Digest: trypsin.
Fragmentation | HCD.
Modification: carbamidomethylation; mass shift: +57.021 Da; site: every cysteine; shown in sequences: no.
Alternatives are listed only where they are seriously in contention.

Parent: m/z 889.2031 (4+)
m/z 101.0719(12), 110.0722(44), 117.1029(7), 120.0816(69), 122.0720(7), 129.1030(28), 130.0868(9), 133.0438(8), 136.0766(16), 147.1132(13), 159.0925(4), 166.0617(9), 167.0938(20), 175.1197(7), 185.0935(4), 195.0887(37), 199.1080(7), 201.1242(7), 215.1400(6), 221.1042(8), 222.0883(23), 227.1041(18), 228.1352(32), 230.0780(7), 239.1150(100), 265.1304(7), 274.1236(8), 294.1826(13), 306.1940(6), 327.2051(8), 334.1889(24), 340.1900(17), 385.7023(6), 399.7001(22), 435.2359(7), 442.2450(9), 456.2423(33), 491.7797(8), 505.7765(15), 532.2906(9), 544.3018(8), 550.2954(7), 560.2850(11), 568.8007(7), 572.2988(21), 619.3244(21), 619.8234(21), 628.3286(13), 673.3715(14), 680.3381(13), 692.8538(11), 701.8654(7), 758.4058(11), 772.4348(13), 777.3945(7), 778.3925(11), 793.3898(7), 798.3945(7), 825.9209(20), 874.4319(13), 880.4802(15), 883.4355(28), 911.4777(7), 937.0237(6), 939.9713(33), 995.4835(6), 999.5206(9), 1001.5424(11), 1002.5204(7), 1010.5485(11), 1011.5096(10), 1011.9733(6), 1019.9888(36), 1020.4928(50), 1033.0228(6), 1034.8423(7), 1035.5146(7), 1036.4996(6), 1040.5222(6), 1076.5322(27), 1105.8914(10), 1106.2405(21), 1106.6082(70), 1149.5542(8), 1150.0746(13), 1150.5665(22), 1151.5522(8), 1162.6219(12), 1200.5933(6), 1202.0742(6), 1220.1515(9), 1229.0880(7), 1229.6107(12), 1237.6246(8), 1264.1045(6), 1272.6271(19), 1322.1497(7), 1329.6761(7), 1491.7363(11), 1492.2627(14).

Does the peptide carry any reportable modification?
No modification to report.

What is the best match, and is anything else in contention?
THPVHPELVSGTFLCLDCQTVIRDVEQQFK (prob. 0.99)

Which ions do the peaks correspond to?
101.07 is Imm-Q, 110.07 is Imm-H, 120.08 is Imm-F, 129.10 is y1-H2O, 130.09 is y1-NH3, 133.04 is Imm-C(cam), 147.11 is y1, 199.11 is internal-PE-CO, 201.12 is internal-TV, 221.10 is b2-H2O, 227.10 is internal-PE, 239.12 is b2, 274.12 is internal-LC, 294.18 is y2, 334.19 is internal-HPV, 340.19 is internal-PEL, 399.70 is b7²⁺, 435.24 is b4, 456.24 is b8²⁺, 505.78 is b9²⁺, 532.29 is y4-H2O, 544.30 is a5, 550.30 is y4, 560.29 is internal-PVHPE, 568.80 is b11-H2O²⁺, 572.30 is b5, 619.32 is b12-H2O²⁺, 619.82 is b12-H2O²⁺ iso1, 628.33 is b12²⁺, 673.37 is y11-NH3²⁺, 680.34 is y16³⁺, 692.85 is b13-H2O²⁺, 701.87 is b13²⁺, 758.41 is b14²⁺, 798.39 is b7, 825.92 is y13²⁺, 874.43 is y14-H2O²⁺, 883.44 is y14²⁺, 911.48 is b8, 939.97 is y15²⁺, 1010.55 is b9, 1019.99 is y16²⁺, 1020.49 is y16²⁺ iso1, 1040.52 is y26³⁺, 1076.53 is y17²⁺, 1105.89 is y28³⁺, 1150.07 is y18²⁺, 1150.57 is y18²⁺ iso1, 1162.62 is y9, 1200.59 is y19²⁺, 1229.09 is y20²⁺, 1237.62 is b12-H2O, 1264.10 is y21-NH3²⁺, 1272.63 is y21²⁺, 1322.15 is y22²⁺, 1491.74 is y25²⁺